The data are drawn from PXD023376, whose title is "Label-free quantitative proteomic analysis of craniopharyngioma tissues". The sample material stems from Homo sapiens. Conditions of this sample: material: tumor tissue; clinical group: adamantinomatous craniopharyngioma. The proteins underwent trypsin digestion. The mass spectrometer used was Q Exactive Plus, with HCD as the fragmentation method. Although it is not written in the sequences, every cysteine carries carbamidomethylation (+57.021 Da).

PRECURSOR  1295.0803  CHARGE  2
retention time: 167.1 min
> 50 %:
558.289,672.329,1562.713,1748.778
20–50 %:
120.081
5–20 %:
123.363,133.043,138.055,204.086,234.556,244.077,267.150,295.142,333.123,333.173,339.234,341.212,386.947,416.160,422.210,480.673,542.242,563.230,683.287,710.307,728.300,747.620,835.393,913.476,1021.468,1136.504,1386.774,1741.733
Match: FFTCTAIGEPESIDWYNPQGEK [0.90]
Precursor mass error: -2.7 ppm
Precursor neutral mass: 2588.146 Da
Residues whose order the peaks leave open: T3-A6, G8-E9, P10-I13, P18-Q19, G20-K22
Annotation:
ion	m/z
F immonium	120.081
C(cam) immonium	133.043
a2	267.150
b2	295.142
int. CTA	333.123
y3	333.173
int. PESID	542.242
y5	558.289
y6	672.329
b6-H2O	710.307
b6	728.300
y7	835.393
y8	1021.468
y9	1136.504
y13	1562.713
y15	1748.778